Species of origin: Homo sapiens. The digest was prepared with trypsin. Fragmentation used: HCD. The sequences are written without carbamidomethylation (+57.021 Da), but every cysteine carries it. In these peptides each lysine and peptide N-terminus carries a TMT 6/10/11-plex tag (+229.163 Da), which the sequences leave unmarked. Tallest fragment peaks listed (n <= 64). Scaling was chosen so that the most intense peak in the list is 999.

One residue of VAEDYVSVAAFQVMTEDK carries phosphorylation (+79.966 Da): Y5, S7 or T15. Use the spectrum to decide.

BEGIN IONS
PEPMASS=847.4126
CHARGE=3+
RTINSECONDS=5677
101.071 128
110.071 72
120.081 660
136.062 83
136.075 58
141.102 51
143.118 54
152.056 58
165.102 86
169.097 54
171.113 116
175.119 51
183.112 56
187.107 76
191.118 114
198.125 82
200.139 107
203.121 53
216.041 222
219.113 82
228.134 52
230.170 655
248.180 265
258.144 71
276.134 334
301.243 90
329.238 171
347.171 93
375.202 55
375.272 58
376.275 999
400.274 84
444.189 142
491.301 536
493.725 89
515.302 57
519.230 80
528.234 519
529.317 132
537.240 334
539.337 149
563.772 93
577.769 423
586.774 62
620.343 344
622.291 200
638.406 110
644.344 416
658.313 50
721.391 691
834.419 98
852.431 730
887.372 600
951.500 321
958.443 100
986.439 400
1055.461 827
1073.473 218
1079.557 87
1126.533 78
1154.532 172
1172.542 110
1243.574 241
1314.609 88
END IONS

The modification is located at Y5, i.e. VAEDY[+79.9663]VSVAAFQVMTEDK. b5 at 887.372 and b6 at 986.439 can be matched with the modification on Y5, but not with it on S7. With the modification on Y5 there is a fit to y4 at 721.391, y5 at 852.431 and b5 at 887.372; with it on T15 there is not.

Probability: 0.90
Marked peaks: 101.071 -> Imm-Q, 120.081 -> Imm-F, 136.075 -> Imm-Y, 143.118 -> int(VA-28), 169.097 -> int(VS-18), 171.113 -> int(VA), 187.107 -> int(VS), 191.118 -> int(AF-28), 200.139 -> int(QV-28), 216.041 -> Imm-Y(ph), 219.113 -> int(AF), 228.134 -> int(QV), 230.170 -> whole tag, 258.144 -> int(SVA), 276.134 -> int(FQ), 301.243 -> a1, 329.238 -> b1, 347.171 -> int(AFQ), 375.202 -> int(FQV), 376.275 -> y1, 400.274 -> b2, 491.301 -> y2, 529.317 -> b3, 620.343 -> y3, 644.344 -> b4, 721.391 -> y4, 834.419 -> y5-18, 852.431 -> y5, 887.372 -> b5, 951.500 -> y6, 958.443 -> a6, 986.439 -> b6, 1055.461 -> b7-18, 1073.473 -> b7, 1079.557 -> y7, 1154.532 -> b8-18, 1172.542 -> b8, 1243.574 -> b9, 1314.609 -> b10